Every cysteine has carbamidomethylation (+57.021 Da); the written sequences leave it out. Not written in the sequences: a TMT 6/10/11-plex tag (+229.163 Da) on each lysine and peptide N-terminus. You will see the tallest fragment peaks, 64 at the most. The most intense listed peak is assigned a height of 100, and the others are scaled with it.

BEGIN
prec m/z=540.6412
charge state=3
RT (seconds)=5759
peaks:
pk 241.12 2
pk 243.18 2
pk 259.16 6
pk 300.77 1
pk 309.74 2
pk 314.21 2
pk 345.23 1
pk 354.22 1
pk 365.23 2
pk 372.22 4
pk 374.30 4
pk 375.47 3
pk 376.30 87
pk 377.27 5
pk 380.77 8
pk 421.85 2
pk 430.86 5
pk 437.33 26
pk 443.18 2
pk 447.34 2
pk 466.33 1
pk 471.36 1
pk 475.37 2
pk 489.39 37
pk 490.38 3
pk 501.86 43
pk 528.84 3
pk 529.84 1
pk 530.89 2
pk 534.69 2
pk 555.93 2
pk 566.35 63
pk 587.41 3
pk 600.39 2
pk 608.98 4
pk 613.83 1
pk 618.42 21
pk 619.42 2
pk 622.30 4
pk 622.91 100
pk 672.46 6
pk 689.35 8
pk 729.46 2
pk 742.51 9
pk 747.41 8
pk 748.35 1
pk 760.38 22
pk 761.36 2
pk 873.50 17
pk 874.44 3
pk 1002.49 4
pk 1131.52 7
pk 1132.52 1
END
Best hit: ACEVALEEIK (almost certain)
Molecular formula: C65[13C]8H124N14[15N]2O22S
Calculated monoisotopic mass: 1618.9006 Da
Precursor mass error: +0.7 ppm
Matched intensity: 88%
Cleavages seen: 6 of 9
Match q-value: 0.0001
Protein's organism: Homo sapiens
Residues whose order the peaks leave open: A1-V4
Peak labels:
622.91 b(9)²⁺
376.30 y(1)
566.35 b(8)²⁺
501.86 b(7)²⁺
489.39 y(2)
437.33 b(6)²⁺
760.38 b(5)
618.42 y(3)
873.50 b(6)
742.51 b(5)-H2O
747.41 y(4)
380.77 b(5)²⁺
689.35 b(4)
1131.52 b(8)
377.27 y(1) isotope
430.86 y(5)²⁺
374.30 y(4)²⁺
1002.49 b(7)
874.44 b(6) isotope
490.38 y(2) isotope
421.85 y(5)-H2O²⁺
619.42 y(3) isotope
761.36 b(5) isotope
1132.52 b(8) isotope
748.35 y(4) isotope

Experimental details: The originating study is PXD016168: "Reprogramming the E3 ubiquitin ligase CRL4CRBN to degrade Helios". Sampled organism(s): Homo sapiens. Sample details: run type: fraction series; strain: Jurkat; material: cells; health: T-cell acute lymphoblastic leukemia cell line; time: 4 hours; tmt channels: vehicle (DMSO) x3, ALV1 1 µM, ALV2 1 µM; fraction: 3. The proteins underwent trypsin digestion. How were the spectra acquired? On Orbitrap Fusion Lumos, using CID. Low-resolution MS/MS; allow 0.5 m/z on fragment masses.